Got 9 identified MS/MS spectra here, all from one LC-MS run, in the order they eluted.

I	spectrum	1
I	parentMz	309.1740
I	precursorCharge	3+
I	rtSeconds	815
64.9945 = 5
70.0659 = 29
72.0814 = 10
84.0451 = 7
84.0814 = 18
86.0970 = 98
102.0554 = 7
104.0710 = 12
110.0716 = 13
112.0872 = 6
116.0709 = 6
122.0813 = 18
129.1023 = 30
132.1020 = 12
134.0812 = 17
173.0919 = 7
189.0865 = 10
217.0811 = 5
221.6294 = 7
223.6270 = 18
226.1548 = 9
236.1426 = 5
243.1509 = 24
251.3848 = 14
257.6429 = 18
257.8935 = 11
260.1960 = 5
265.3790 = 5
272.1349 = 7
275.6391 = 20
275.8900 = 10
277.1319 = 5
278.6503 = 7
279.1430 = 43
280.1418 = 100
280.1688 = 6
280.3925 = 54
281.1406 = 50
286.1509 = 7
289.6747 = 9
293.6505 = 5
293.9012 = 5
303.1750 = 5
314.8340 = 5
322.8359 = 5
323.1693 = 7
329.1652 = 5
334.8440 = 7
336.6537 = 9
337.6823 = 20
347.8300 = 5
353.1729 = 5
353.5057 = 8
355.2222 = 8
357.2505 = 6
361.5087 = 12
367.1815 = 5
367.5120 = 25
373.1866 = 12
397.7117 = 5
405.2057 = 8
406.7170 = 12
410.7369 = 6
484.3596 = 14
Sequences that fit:
- SEHKSPKL [95%]
Calculated monoisotopic mass: 924.5029 Da
Precursor mass error: -2.9 ppm
Bonds covered: 4 of 7
Species: Homo sapiens
Peak labels: immonium P at 70.0659, immonium E-H2O at 84.0451, immonium K-NH3 at 84.0814, immonium L/I at 86.0970, immonium E at 102.0554, immonium H at 110.0716, y1 at 132.1020, a2 at 189.0865, b2 at 217.0811, y2 at 260.1960, prec-H2O 3+ at 303.1750, y6 2+ at 355.2222, y3 at 357.2505, b7 2+ at 397.7117, y7-H2O 2+ at 410.7369

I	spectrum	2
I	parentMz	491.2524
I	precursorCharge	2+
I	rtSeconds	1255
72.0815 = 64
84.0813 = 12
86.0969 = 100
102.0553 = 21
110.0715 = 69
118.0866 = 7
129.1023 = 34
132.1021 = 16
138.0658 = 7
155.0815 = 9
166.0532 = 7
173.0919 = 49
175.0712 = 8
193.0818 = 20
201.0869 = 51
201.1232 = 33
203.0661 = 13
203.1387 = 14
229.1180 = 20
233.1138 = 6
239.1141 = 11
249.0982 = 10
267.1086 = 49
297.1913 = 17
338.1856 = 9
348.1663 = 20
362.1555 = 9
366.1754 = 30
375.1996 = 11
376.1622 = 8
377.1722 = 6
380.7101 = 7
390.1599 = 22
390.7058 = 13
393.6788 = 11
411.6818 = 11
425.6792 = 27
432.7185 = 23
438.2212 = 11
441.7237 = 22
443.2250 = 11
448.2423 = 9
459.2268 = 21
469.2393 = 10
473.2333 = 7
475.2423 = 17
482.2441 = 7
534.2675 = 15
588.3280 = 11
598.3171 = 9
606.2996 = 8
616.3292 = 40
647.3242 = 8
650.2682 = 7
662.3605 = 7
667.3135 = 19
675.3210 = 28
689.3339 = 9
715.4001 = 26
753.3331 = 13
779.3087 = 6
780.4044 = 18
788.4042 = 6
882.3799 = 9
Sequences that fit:
- HEVPAKSDV [99%]
Calculated monoisotopic mass: 980.4927 Da
Precursor mass error: -2.5 ppm
Bonds covered: 6 of 8
Species: Homo sapiens
Peak labels: immonium V at 72.0815, immonium K-NH3 at 84.0813, immonium E at 102.0553, immonium H at 110.0715, y1 at 118.0866, y2 at 233.1138, a2 at 239.1141, b2-H2O at 249.0982, b2 at 267.1086, int(PAK) at 297.1913, a3 at 338.1856, b3-H2O at 348.1663, b3 at 366.1754, b7 2+ at 375.1996, b8 2+ at 432.7185, y4 at 448.2423, prec-H2O 2+ at 482.2441, b5 at 534.2675, y6-H2O at 598.3171, y6 at 616.3292, b6 at 662.3605, y7 at 715.4001
Probable co-eluting peptide: VEM(+15.99)HHEAL, charge 2, m/z 491.23; its peaks: y1 at 132.1021, y2 at 203.1387, b2 at 229.1180, y4 at 469.2393, y5 at 606.2996, b5 at 650.2682, y6 at 753.3331, y7 at 882.3799

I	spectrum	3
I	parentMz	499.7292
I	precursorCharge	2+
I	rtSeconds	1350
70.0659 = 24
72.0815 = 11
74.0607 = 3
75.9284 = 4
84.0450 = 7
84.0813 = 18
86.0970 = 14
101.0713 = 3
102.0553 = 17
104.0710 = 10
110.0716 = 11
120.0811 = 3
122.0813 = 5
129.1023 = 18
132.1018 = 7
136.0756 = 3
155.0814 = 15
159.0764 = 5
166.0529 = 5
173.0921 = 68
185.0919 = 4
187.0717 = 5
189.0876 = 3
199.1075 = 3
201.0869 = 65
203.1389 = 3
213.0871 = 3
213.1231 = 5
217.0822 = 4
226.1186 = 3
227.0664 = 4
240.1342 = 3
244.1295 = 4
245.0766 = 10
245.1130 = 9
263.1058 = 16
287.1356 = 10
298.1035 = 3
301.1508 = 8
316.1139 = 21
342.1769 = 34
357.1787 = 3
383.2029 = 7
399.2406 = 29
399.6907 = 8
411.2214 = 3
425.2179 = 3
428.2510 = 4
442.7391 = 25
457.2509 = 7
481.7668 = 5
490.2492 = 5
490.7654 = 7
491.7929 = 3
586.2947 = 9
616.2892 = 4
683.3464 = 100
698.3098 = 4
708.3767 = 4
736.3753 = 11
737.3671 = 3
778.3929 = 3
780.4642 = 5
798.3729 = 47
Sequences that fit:
- AEDPERPNA [99%]
Calculated monoisotopic mass: 997.4465 Da
Precursor mass error: -2.6 ppm
Bonds covered: 5 of 8
Species: Homo sapiens
Peak labels: immonium P at 70.0659, immonium E-H2O at 84.0450, immonium E at 102.0553, a2 at 173.0921, int(DP-CO) at 185.0919, y2-NH3 at 187.0717, b2 at 201.0869, int(DP) at 213.0871, int(ED-CO) at 217.0822, int(ED-H2O) at 227.0664, int(ED) at 245.0766, b3-H2O at 298.1035, y3 at 301.1508, b3 at 316.1139, y6 2+ at 342.1769, int(PER) at 383.2029, y7 2+ at 399.6907, y4 at 457.2509, y5 at 586.2947, y6 at 683.3464, b6 at 698.3098, y7 at 798.3729

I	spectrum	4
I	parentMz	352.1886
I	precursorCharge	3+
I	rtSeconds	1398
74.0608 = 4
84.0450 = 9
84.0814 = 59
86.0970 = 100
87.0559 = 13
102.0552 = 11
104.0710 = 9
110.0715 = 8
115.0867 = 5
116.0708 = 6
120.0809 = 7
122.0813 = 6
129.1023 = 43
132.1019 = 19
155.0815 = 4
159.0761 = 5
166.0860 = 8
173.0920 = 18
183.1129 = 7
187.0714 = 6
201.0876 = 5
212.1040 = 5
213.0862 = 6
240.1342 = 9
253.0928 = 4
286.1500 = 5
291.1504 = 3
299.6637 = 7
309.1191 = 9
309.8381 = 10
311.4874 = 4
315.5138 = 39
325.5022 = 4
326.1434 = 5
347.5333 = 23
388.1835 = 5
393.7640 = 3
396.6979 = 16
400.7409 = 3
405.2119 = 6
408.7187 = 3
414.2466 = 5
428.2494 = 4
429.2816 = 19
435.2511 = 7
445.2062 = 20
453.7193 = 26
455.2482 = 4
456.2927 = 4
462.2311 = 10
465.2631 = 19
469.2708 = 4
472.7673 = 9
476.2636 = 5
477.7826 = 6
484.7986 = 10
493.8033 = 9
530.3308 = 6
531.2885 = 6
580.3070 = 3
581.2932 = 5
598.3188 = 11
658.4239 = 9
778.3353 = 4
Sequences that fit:
- KEKPDPNNL [90%]
Calculated monoisotopic mass: 1053.5455 Da
Precursor mass error: -1.4 ppm
Bonds covered: 3 of 8
Species: Homo sapiens
Peak labels: immonium E-H2O at 84.0450, immonium K-NH3 at 84.0814, immonium L/I at 86.0970, immonium N at 87.0559, immonium E at 102.0552, y1 at 132.1019, b2-H2O at 240.1342, b5-NH3 2+ at 291.1504, b5 2+ at 299.6637, int(PNN) at 326.1434, b7-NH3 2+ at 396.6979, b7 2+ at 405.2119, b8-NH3 2+ at 453.7193, b8 2+ at 462.2311, b5-H2O at 580.3070, b5-NH3 at 581.2932, b5 at 598.3188

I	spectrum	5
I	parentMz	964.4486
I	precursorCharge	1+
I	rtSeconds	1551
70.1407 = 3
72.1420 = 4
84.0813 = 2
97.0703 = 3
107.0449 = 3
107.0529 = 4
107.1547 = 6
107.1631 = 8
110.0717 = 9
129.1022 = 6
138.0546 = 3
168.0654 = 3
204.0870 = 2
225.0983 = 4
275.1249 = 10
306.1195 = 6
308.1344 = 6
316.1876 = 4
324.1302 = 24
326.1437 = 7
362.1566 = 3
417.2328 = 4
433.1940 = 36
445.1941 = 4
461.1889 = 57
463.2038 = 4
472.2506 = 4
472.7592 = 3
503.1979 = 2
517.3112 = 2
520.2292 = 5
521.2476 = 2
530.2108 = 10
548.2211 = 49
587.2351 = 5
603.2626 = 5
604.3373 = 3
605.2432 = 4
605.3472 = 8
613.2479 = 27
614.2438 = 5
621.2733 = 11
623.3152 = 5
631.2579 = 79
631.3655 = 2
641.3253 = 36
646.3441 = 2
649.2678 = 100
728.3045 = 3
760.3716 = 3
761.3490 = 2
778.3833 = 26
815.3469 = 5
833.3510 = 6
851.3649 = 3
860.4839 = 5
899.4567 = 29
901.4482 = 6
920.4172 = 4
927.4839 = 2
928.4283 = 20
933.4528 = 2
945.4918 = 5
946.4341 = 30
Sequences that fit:
- GEHHSTPSL [99%]
Calculated monoisotopic mass: 963.4410 Da
Precursor mass error: +0.3 ppm
Bonds covered: 6 of 8
Species: Homo sapiens
Peak labels: immonium H at 110.0717, int(HS) at 225.0983, int(HH) at 275.1249, int(HST-H2O) at 308.1344, y3 at 316.1876, b3 at 324.1302, int(HST) at 326.1437, int(HHS) at 362.1566, y4 at 417.2328, a4 at 433.1940, b4 at 461.1889, int(HHST) at 463.2038, a5 at 520.2292, b5-H2O at 530.2108, b5 at 548.2211, a6 at 621.2733, y6-H2O at 623.3152, b6-H2O at 631.2579, y6 at 641.3253, b6 at 649.2678, b7-H2O at 728.3045, y7-H2O at 760.3716, y7 at 778.3833, b8-H2O at 815.3469, b8 at 833.3510, prec-H2O at 946.4341

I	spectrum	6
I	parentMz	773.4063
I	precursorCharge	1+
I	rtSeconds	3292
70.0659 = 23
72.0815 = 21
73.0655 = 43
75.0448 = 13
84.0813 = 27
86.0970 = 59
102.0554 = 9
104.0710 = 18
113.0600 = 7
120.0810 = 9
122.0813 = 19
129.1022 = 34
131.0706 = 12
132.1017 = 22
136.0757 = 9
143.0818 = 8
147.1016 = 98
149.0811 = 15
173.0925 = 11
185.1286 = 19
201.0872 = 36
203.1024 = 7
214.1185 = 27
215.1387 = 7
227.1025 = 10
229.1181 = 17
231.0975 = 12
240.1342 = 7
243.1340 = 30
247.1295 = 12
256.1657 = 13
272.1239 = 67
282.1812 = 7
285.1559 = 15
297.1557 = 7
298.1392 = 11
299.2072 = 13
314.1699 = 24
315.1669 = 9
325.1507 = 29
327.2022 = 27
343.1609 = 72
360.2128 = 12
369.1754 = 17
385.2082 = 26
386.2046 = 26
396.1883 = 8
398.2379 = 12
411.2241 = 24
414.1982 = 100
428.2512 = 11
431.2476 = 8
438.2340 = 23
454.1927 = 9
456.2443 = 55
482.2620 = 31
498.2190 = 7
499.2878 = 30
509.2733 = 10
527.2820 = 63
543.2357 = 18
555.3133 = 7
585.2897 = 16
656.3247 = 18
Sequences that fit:
- AEAAALEV [99%]
Calculated monoisotopic mass: 772.3967 Da
Precursor mass error: +3.0 ppm
Bonds covered: 6 of 7
Species: Homo sapiens
Peak labels: immonium V at 72.0815, immonium L/I at 86.0970, immonium E at 102.0554, a2 at 173.0925, b2 at 201.0872, int(AAA) at 214.1185, y2-H2O at 229.1181, y2 at 247.1295, int(AAL) at 256.1657, b3 at 272.1239, int(ALE) at 314.1699, a4 at 315.1669, b4-H2O at 325.1507, int(AAAL) at 327.2022, b4 at 343.1609, y3 at 360.2128, int(AALE) at 385.2082, a5 at 386.2046, b5-H2O at 396.1883, b5 at 414.1982, y4 at 431.2476, a6 at 499.2878, b6-H2O at 509.2733, b6 at 527.2820, y6-H2O at 555.3133, b7 at 656.3247

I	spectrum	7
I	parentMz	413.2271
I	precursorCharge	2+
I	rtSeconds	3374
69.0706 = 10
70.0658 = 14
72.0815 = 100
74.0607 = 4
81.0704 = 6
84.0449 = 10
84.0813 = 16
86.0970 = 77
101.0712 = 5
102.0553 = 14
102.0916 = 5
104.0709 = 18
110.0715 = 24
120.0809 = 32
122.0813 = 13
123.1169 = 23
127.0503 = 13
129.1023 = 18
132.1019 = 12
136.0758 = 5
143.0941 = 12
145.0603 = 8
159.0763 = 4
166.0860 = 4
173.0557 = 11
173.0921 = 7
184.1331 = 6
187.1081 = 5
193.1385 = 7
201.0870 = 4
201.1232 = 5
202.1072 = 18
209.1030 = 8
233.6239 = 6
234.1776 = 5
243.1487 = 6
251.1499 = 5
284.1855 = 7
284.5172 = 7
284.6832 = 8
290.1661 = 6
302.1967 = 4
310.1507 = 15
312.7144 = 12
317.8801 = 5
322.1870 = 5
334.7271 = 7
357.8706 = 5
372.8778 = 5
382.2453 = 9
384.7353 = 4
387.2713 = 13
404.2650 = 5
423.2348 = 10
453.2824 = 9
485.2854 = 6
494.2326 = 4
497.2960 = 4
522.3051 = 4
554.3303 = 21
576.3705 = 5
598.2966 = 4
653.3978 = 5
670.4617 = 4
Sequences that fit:
- GDVTAHLL [99%]
Calculated monoisotopic mass: 824.4392 Da
Precursor mass error: +0.5 ppm
Bonds covered: 5 of 7
Species: Homo sapiens
Peak labels: immonium V at 72.0815, immonium T at 74.0607, immonium L/I at 86.0970, immonium H at 110.0715, y1 at 132.1019, a2 at 145.0603, b2 at 173.0557, int(TAH) at 310.1507, int(AHL) at 322.1870, y3 at 382.2453, int(TAHL) at 423.2348, y4 at 453.2824, y5 at 554.3303, y6 at 653.3978

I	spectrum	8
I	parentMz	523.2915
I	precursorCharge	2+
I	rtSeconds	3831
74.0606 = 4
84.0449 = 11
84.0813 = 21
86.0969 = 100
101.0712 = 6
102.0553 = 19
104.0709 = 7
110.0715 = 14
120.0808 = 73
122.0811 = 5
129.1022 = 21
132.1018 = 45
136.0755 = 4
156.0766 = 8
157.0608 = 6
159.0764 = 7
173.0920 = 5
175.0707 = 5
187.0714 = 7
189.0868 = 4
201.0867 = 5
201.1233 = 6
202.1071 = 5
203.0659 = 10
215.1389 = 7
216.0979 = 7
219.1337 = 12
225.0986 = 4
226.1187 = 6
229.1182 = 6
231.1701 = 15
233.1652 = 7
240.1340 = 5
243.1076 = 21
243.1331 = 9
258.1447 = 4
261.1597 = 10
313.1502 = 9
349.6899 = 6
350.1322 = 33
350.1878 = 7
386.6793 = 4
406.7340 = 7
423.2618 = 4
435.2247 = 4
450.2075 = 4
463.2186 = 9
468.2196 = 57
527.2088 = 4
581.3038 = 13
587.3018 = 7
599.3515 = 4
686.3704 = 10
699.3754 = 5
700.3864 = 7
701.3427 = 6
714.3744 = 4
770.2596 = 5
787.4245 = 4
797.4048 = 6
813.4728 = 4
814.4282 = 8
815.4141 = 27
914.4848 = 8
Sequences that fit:
- KELDTVEVL [95%]
- KEEVSIEVL [5%]
Different peptides fit this precursor.
Calculated monoisotopic mass: 1044.5703 Da
Precursor mass error: -1.8 ppm
Bonds covered: 5 of 8
Species: Homo sapiens
Peak labels (top candidate): immonium T at 74.0606, immonium E-H2O at 84.0449, immonium K-NH3 at 84.0813, immonium L/I at 86.0969, immonium E at 102.0553, y1 at 132.1018, y2 at 231.1701, b2-H2O at 240.1340, b2 at 258.1447, b5 at 587.3018, b6 at 686.3704, a7 at 787.4245, b7-H2O at 797.4048, b7 at 815.4141, b8 at 914.4848

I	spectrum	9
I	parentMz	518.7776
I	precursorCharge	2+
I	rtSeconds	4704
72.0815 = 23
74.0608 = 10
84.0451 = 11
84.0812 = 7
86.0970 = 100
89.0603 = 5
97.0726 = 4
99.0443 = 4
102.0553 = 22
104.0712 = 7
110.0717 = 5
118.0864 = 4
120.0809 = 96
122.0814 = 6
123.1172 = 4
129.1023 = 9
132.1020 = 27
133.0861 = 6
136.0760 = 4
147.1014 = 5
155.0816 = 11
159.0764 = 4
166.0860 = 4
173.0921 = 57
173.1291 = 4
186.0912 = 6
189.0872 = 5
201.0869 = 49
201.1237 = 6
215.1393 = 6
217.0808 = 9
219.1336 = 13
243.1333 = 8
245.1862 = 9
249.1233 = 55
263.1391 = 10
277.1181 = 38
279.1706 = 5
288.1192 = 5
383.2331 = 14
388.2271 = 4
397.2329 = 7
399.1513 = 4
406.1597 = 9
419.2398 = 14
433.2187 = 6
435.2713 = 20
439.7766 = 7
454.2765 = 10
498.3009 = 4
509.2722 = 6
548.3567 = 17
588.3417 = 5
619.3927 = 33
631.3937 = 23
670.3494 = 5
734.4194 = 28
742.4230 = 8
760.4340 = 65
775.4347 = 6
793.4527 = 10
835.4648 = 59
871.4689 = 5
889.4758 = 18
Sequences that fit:
- FEELVRPF [99%]
Calculated monoisotopic mass: 1035.5389 Da
Precursor mass error: +1.7 ppm
Bonds covered: 6 of 7
Species: Homo sapiens
Peak labels: immonium V at 72.0815, immonium E-H2O at 84.0451, immonium L/I at 86.0970, immonium E at 102.0553, immonium F at 120.0809, y1 at 166.0860, int(EL-CO) at 215.1393, int(EL) at 243.1333, a2 at 249.1233, y2 at 263.1391, b2 at 277.1181, b3 at 406.1597, y3 at 419.2398, int(ELVR) at 498.3009, y5 at 631.3937, y6-H2O at 742.4230, y6 at 760.4340, b7 at 871.4689, y7 at 889.4758

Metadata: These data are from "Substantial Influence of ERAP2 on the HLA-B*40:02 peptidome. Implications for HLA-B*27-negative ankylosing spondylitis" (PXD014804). Species of origin: Homo sapiens. The sample: strain: HMy2.C1R transfected with HLA-B*40:02; material: B lymphoblastoid cells; extract: HLA class I-bound peptides (W6/32 immunoaffinity, acid elution). Protease treatment was omitted before the peptides were measured. How were the spectra acquired? On Q Exactive, using HCD.